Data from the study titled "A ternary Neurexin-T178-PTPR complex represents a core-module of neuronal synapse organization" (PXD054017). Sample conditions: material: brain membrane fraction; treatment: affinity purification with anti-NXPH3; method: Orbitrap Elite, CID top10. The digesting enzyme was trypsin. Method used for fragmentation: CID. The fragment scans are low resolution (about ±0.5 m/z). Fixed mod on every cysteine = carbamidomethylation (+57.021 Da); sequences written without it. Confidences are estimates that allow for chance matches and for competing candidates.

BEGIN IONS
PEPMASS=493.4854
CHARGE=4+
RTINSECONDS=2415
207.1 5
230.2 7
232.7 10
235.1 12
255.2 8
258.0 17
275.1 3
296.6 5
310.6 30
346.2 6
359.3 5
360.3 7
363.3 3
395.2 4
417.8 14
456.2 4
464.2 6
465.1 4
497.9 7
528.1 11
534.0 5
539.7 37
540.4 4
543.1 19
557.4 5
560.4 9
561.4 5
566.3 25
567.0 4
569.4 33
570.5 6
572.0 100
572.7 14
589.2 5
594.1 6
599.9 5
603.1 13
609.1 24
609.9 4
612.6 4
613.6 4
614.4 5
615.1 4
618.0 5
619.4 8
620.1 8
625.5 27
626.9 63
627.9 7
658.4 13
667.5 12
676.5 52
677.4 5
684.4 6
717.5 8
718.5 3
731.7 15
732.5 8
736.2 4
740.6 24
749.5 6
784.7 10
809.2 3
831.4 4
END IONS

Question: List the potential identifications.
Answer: PCPHQVDCFLSRPTEK, 0.99

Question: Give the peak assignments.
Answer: {"717.5": "y6+", "569.4": "y9++", "626.9": "y10++", "676.5": "y11++", "539.7": "y13+++", "625.5": "y15+++", "258.0": "b2+", "620.1": "b5+", "310.6": "b5++", "417.8": "b7++", "497.9": "b8++", "749.5": "b12++", "609.1": "b15+++", "667.5": "y11-H2O++", "230.2": "a2+", "740.6": "y12++ or b12-H2O++", "718.5": "y6+ M+1"}

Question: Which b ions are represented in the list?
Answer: b2, b5, b7, b8, b12 and b15.

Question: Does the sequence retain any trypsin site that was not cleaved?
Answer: Count: 0.